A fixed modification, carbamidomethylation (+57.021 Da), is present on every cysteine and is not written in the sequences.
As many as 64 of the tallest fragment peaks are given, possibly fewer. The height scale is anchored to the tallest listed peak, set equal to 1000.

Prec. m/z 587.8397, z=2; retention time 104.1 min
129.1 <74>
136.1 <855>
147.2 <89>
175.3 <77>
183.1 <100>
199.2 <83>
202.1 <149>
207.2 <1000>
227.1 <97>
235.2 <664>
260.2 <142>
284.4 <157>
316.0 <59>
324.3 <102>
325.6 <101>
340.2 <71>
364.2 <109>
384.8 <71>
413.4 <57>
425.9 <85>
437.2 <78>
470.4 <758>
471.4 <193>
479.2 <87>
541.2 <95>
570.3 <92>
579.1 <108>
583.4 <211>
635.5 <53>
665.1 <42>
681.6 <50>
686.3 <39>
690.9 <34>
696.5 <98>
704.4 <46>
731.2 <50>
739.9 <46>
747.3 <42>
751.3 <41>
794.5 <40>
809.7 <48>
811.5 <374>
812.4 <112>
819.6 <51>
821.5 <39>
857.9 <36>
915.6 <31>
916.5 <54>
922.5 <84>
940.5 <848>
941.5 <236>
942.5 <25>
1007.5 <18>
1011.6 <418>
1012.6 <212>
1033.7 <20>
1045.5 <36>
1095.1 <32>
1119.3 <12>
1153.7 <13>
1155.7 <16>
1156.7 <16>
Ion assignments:
| m/z | ion |
|---|---|
| 129.1 | y1-18 |
| 147.2 | y1 |
| 207.2 | a2 |
| 235.2 | b2 |
| 260.2 | y2 |
| 364.2 | b3 |
| 470.4 | y4 |
| 471.4 | y4 iso1 |
| 479.2 | b4 |
| 579.1 | precursor-18(2+) |
| 583.4 | y5 |
| 696.5 | y6 |
| 794.5 | y7-17 |
| 811.5 | y7 |
| 812.4 | y7 iso1 |
| 915.6 | b8 |
| 922.5 | y8-18 |
| 940.5 | y8 |
| 941.5 | y8 iso1 |
| 1011.6 | y9 |
| 1012.6 | y9 iso1 |
Best candidate: YAEDLLPLLK (prob. 99%)
Elemental formula: C56H91N11O16
Monoisotopic mass: 1173.6645 Da
Organism: Danio rerio

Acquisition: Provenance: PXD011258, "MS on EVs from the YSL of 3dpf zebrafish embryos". The sample is from Danio rerio. Sample details: material: extracellular vesicles. The enzyme used for digestion was trypsin. Peptides were fragmented with HCD and the spectra were recorded on LTQ Orbitrap. Fragments were measured at unit resolution, so match them within 0.5 m/z.